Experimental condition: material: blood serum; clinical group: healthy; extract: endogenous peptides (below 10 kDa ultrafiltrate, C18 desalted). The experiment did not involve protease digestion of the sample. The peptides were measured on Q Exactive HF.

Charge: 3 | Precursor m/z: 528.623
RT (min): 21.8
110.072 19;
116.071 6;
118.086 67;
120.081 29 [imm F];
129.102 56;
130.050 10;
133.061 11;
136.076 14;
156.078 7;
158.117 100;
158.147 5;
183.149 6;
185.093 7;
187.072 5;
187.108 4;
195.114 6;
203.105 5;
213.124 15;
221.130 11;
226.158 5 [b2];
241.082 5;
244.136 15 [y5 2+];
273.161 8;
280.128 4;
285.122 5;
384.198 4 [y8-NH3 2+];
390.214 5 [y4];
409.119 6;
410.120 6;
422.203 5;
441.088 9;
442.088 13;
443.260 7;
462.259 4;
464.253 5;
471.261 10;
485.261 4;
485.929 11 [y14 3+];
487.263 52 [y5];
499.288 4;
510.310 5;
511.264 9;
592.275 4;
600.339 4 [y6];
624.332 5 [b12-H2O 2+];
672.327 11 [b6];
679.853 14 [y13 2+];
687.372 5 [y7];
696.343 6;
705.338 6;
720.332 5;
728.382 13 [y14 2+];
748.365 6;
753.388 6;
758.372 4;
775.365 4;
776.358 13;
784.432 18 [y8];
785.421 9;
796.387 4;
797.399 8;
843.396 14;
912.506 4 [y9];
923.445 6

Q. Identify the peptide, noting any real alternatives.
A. KPPFSDKPSIPAGRS - very strong, 99%